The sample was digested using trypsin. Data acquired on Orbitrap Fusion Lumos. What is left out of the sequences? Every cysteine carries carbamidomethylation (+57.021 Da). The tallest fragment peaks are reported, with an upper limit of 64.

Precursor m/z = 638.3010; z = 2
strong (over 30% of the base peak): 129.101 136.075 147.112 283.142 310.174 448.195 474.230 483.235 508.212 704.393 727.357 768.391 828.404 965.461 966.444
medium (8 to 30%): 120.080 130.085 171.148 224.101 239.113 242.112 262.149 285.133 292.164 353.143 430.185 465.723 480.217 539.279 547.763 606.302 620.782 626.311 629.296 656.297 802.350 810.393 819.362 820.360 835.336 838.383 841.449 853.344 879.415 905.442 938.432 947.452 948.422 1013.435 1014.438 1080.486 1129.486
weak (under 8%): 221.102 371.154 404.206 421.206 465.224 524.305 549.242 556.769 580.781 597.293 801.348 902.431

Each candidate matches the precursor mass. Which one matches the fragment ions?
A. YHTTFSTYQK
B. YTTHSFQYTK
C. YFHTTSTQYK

YFHTTSTQYK, choice C. Match counts for b and y ions: 6 for A, 4 for B and 12 for C.

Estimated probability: 99%
Annotated peaks: 120.080 imm F, 129.101 y1-H2O, 130.085 y1-NH3, 136.075 imm Y, 147.112 y1, 221.102 internal HT-H2O, 239.113 internal HT, 283.142 a2, 285.133 internal FH, 292.164 y2-H2O, 310.174 y2, 421.206 y3-NH3, 430.185 b3-H2O, 448.195 b3, 474.230 y8-H2O²⁺, 483.235 y8²⁺, 539.279 y4, 547.763 y9-H2O²⁺, 549.242 b4, 556.769 y9²⁺, 626.311 y5, 629.296 precursor-H2O²⁺, 727.357 y6, 810.393 y7-H2O, 820.360 b7-H2O, 828.404 y7, 947.452 y8-H2O, 948.422 b8-H2O, 965.461 y8, 1129.486 b9